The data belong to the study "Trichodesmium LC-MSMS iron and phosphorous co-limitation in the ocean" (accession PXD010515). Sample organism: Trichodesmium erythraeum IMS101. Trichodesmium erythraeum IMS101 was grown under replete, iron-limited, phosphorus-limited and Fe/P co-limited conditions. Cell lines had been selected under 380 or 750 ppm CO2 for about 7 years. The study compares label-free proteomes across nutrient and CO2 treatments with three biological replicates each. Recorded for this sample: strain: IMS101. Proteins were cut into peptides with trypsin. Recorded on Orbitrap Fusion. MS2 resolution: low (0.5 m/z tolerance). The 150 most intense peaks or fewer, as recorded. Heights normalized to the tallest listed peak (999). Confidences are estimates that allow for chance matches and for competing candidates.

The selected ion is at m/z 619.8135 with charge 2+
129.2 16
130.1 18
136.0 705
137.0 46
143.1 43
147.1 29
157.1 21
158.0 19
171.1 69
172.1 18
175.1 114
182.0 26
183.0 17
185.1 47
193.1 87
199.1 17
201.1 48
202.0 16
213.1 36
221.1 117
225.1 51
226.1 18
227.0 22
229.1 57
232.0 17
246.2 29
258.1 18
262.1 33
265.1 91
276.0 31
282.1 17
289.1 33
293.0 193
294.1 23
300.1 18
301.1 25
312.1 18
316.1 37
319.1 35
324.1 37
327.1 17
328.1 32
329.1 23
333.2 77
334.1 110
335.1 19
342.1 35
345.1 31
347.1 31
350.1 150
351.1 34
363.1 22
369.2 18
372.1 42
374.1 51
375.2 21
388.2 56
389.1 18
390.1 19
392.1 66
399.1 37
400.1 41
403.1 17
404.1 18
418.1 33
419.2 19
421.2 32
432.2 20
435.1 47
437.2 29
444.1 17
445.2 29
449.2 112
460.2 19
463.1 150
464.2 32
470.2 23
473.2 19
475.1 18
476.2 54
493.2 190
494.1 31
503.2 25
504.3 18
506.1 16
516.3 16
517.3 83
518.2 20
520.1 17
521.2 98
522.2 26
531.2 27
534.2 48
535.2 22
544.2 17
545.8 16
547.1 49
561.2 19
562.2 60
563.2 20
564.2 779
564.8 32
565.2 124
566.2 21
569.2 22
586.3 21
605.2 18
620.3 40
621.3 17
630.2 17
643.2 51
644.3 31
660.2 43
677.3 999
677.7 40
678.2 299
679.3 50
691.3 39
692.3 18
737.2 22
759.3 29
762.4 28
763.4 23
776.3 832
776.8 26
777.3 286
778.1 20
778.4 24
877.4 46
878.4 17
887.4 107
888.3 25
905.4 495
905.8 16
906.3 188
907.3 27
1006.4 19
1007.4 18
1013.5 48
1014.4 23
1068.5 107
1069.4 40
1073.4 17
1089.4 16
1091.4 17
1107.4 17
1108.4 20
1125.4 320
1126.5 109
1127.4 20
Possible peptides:
1. LGYEVIAC[+57.0215]SAR | 99%
PTMs: carbamidomethylation on C8 | Precursor error: -0.0 ppm | Intensity explained: 54% | Bond coverage: 10 of 10 | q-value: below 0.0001 | Protein match: Co-chaperone DjlA N-terminal domain-containing protein (Tery_1040, Q117B2) | Position in protein: 90-100 | Precursor neutral mass: 1237.612 Da
What each peak is: {"136.0": "imm Y", "143.1": "a2", "171.1": "b2", "175.1": "y1", "246.2": "y2", "333.2": "y3", "334.1": "b3", "435.1": "a4", "445.2": "b4-H2O", "463.1": "b4", "464.2": "b4+i", "493.2": "y4", "494.1": "y4+i", "547.1": "y5-NH3", "562.2": "b5", "563.2": "b5+i", "564.2": "y5", "660.2": "y6-NH3", "677.3": "y6", "759.3": "y7-NH3", "776.3": "y7", "887.4": "y8-H2O", "905.4": "y8", "1068.5": "y9", "1069.4": "y9+i", "1125.4": "y10", "1126.5": "y10+i"}